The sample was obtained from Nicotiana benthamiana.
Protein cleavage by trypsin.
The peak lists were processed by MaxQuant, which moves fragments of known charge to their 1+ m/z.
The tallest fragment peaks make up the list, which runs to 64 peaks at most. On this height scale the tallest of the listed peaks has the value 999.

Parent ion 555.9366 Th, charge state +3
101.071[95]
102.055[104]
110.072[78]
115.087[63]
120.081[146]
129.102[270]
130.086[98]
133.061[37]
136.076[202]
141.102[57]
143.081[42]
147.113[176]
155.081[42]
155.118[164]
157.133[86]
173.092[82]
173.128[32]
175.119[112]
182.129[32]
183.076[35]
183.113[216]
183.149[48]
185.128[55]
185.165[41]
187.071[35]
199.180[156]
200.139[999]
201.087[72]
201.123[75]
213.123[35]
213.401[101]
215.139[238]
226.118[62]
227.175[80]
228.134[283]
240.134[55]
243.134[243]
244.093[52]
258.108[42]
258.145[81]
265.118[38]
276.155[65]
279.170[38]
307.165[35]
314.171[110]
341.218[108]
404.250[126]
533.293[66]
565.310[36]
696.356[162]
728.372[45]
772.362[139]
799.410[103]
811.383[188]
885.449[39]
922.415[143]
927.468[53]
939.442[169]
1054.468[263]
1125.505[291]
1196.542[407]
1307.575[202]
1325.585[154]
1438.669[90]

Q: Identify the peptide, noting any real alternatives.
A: NLIEAADQDYEKEK [99%]

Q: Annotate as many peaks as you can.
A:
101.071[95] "immonium Q"
102.055[104] "immonium E"
110.072[78] "n/a"
115.087[63] "int AA-28"
120.081[146] "n/a"
129.102[270] "y1-18"
130.086[98] "y1-17"
133.061[37] "n/a"
136.076[202] "immonium Y"
141.102[57] "n/a"
143.081[42] "int AA"
147.113[176] "y1"
155.081[42] "n/a"
155.118[164] "n/a"
157.133[86] "n/a"
173.092[82] "int EA-28"
173.128[32] "n/a"
175.119[112] "n/a"
182.129[32] "n/a"
183.076[35] "int EA-18"
183.113[216] "n/a"
183.149[48] "n/a"
185.128[55] "n/a"
185.165[41] "n/a"
187.071[35] "int AD"
199.180[156] "int LI-28"
200.139[999] "a2"
201.087[72] "int EA"
201.123[75] "n/a"
213.123[35] "n/a"
213.401[101] "n/a"
215.139[238] "int IE-28"
226.118[62] "n/a"
227.175[80] "int LI"
228.134[283] "b2"
240.134[55] "n/a"
243.134[243] "int IE"
244.093[52] "int DQ"
258.108[42] "int AAD"
258.145[81] "y2-18"
265.118[38] "n/a"
276.155[65] "y2"
279.170[38] "n/a"
307.165[35] "n/a"
314.171[110] "int IEA"
341.218[108] "b3"
404.250[126] "y3"
533.293[66] "y4"
565.310[36] "n/a"
696.356[162] "y5"
728.372[45] "n/a"
772.362[139] "n/a"
799.410[103] "n/a"
811.383[188] "y6"
885.449[39] "n/a"
922.415[143] "y7-17"
927.468[53] "n/a"
939.442[169] "y7"
1054.468[263] "y8"
1125.505[291] "y9"
1196.542[407] "y10"
1307.575[202] "y11-18"
1325.585[154] "y11"
1438.669[90] "y12"

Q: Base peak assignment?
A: m/z 200.139 represents a2, namely the first 2 residues (NL), charge 1+, minus CO.

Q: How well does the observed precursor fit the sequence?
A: The m/z calculates to 555.9371, so the error is -0.8 ppm.

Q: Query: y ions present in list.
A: y1, y2, y3, y4, y5, y6, y7, y8, y9, y10, y11 and y12.

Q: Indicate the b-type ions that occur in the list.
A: b2 and b3.